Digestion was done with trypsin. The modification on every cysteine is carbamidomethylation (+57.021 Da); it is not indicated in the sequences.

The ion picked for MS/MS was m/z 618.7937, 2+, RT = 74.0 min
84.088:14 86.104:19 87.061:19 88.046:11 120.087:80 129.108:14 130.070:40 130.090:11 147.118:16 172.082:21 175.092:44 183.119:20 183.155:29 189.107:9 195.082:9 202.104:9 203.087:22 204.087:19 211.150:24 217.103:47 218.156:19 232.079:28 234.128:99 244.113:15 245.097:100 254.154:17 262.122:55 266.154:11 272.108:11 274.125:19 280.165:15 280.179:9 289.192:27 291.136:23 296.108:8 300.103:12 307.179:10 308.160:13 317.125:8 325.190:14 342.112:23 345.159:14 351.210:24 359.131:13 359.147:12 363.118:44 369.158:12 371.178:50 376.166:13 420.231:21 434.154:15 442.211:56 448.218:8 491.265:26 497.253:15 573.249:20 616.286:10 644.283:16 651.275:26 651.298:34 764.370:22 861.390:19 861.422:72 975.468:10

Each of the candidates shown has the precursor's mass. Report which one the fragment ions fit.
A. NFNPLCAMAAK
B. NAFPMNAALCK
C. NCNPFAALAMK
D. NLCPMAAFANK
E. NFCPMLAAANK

Option A. Number of matched b and y ions: 11 for A, 3 for B, 1 for C, 1 for D and 3 for E.

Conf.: almost certain
Annotated peaks: y1-17 = 130.09, y1 = 147.12, y2 = 218.16, a2 = 234.13, b2-18 = 244.11, b2-17 = 245.10, b2 = 262.12, int(AMA) = 274.13, y3 = 289.19, int(NPL) = 325.19, int(LCA) = 345.16, b3-17 = 359.13, int(CAM) = 363.12, int(PLC) = 371.18, b3 = 376.17, y4 = 420.23, int(CAMA) = 434.15, int(PLCA) = 442.21, y5 = 491.27, int(PLCAM) = 573.25, y6 = 651.30, y7 = 764.37, y8 = 861.42, y9 = 975.47